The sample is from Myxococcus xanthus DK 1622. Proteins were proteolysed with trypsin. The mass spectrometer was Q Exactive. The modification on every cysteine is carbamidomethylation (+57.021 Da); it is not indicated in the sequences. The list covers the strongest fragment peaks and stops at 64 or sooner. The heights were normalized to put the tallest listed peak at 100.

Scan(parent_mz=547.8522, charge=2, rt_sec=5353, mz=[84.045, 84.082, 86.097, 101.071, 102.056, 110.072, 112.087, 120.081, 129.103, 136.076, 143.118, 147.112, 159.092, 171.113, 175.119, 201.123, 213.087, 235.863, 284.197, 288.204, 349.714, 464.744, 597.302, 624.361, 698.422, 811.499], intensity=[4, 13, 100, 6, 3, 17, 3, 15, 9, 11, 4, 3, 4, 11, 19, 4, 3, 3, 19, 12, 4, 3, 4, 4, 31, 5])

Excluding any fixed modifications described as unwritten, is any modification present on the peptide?
No, none to report.

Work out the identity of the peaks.
175.119 = y1, 288.204 = y2, 698.422 = y6, 349.714 = y6^2, 811.499 = y7, 171.113 = b2, 284.197 = b3, 143.118 = a2, 86.097 = Imm-L/I, 112.087 = Imm-R-17

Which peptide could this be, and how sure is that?
GLILPVVDLR
P(correct): 0.99

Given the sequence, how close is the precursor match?
The theoretical value, m/z 547.8502, yields a relative error of +3.6 ppm.

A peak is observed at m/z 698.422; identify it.
m/z 698.422 is due to y6, that is, the last 6 residues (PVVDLR), charge 1+.

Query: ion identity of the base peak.
m/z 86.097 is due to Imm-L/I, that is, the immonium ion of leucine or isoleucine.

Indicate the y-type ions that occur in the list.
y1, y2, y6 and y7.